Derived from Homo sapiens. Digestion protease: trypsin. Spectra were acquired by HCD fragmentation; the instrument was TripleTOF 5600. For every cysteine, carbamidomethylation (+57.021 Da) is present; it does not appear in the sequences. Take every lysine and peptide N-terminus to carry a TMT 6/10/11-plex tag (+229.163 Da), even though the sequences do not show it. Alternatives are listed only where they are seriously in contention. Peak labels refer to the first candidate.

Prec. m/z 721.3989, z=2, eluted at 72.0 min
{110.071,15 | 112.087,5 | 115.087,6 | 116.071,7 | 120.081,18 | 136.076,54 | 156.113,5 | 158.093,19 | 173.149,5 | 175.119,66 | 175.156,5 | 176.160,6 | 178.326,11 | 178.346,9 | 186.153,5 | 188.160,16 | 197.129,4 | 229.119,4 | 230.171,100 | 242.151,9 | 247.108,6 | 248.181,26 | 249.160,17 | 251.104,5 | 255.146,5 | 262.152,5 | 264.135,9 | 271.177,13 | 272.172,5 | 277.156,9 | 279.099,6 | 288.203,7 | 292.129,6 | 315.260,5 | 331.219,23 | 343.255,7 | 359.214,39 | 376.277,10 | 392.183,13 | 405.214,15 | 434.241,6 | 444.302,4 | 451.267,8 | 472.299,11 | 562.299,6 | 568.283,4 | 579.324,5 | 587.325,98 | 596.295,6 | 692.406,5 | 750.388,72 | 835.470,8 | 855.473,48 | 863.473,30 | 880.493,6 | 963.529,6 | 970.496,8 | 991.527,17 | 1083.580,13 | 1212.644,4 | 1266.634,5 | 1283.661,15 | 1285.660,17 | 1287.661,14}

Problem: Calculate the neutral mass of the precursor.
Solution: The expression (m/z − 1.00728) × 2 evaluates to 1440.783 Da.

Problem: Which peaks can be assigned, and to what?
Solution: 112.09 imm. R-NH3 | 136.08 imm. Y | 158.09 y1-NH3+ | 175.12 y1+ | 229.12 internal-ID | 230.17 tag ion | 242.15 internal-IQ | 249.16 internal-YI-CO | 251.10 internal-DY-CO | 264.14 internal-QY-CO | 271.18 y2-NH3+ | 277.16 internal-YI | 279.10 internal-DY | 288.20 y2+ | 292.13 internal-QY | 331.22 a1+ | 359.21 b1+ | 392.18 internal-IDY | 405.21 internal-YIQ | 434.24 y3-NH3+ | 444.30 a2+ | 451.27 y3+ | 472.30 b2+ | 562.30 y4-NH3+ | 579.32 y4+ | 587.33 b3+ | 692.41 y5+ | 750.39 b4+ | 855.47 y6+ | 863.47 b5+ | 970.50 y7+ | 991.53 b6+ | 1083.58 y8+

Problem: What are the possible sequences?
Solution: EIDYIQYLR (confident, 99%)

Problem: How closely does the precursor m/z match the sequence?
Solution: The calculated m/z is 721.3981, so the error is +1.2 ppm.

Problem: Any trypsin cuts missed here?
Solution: No missed sites.